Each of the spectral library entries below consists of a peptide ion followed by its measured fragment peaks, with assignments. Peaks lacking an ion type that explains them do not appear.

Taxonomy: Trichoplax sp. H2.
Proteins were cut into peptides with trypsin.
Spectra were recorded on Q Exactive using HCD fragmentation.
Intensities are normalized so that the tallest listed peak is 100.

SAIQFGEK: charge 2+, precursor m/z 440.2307
84.045,12.1 "imm(E-H2O)"; 84.081,17.7 "imm(K-NH3)"; 86.097,100.0 "imm(L/I)"; 101.071,8.2 "imm(Q)"; 102.055,5.6 "imm(E)"
120.081,29.7 "imm(F)"; 129.102,18.9 "y1-H2O"; 130.086,5.0 "y1-NH3"; 131.081,27.7 "a2"; 147.113,10.8 "y1"
159.076,10.0 "b2"; 242.149,2.8 "int(IQ)"; 244.166,1.4 "a3"; 333.177,1.5 "y3"; 480.244,6.8 "y4"
591.278,2.4 "y5-NH3"; 608.297,1.4 "y5"; 721.390,2.5 "y6"
Confidence in the match: 99%

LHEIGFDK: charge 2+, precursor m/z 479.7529
84.045,13.8 "imm(E-H2O)"; 84.081,55.1 "imm(K-NH3)"; 86.097,100.0 "imm(L/I)"; 88.040,4.6 "imm(D)"; 110.071,54.9 "imm(H)"
120.081,23.8 "imm(F)"; 129.102,60.1 "y1-H2O"; 130.086,38.9 "y1-NH3"; 147.113,52.1 "y1"; 205.098,4.2 "int(GF)"
223.155,18.3 "a2"; 251.150,46.5 "b2"; 262.139,8.3 "y2"; 267.107,7.5 "int(HE)"; 380.193,16.9 "b3"
423.211,56.3 "y7++"; 448.215,5.0 "y4-H2O"; 466.230,8.3 "y4"; 579.312,7.5 "y5"; 690.341,4.6 "y6-H2O"
708.352,15.9 "y6"
Confidence in the match: 99%

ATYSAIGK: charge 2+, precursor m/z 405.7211
60.045,4.4 "imm(S)"; 74.061,25.0 "imm(T)"; 84.081,45.4 "imm(K-NH3)"; 86.097,65.0 "imm(L/I)"; 129.102,30.6 "y1-H2O"
130.086,23.4 "y1-NH3"; 136.076,100.0 "imm(Y)"; 145.097,88.6 "a2"; 147.113,21.2 "y1"; 155.081,5.0 "b2-H2O"
173.092,41.7 "b2"; 186.124,7.4 "y2-H2O"; 204.134,46.2 "y2"; 304.128,15.5 "int(YSA-H2O)"; 317.218,13.8 "y3"
322.139,7.8 "int(YSA)"; 388.255,16.9 "y4"; 475.290,28.3 "y5"; 638.350,18.6 "y6"
Confidence in the match: 99%

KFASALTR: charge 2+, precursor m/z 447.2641
74.061,4.6 "imm(T)"; 84.081,93.3 "imm(K-NH3)"; 86.097,100.0 "imm(L/I)"; 101.107,7.9 "a1"; 112.087,2.3 "imm(R-NH3)"
120.081,20.0 "imm(F)"; 158.093,2.6 "y1-NH3"; 175.119,26.0 "y1"; 276.170,3.0 "b2"; 547.317,7.8 "y5"
618.358,20.2 "b6"; 765.423,3.8 "y7"
Confidence in the match: 95%

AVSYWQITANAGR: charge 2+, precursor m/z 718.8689
101.071,8.7 "imm(Q)"; 136.075,55.4 "imm(Y)"; 143.118,87.7 "a2"; 158.092,30.1 "y1-NH3"; 159.091,76.5 "imm(W)"
171.113,64.8 "b2"; 175.119,8.2 "y1"; 232.139,9.0 "y2"; 240.134,44.1 "b3-H2O"; 258.144,39.0 "b3"
303.177,9.2 "y3"; 403.200,10.3 "b4-H2O"; 417.219,26.8 "y4"; 488.257,28.4 "y5"; 589.305,100.0 "y6"
607.287,11.3 "b5"; 702.387,97.3 "y7"; 813.415,14.8 "y8-NH3"; 830.441,74.2 "y8"; 1016.527,80.8 "y9"
1248.615,9.2 "y11-H2O"; 1266.616,29.0 "y11"
Confidence in the match: 99%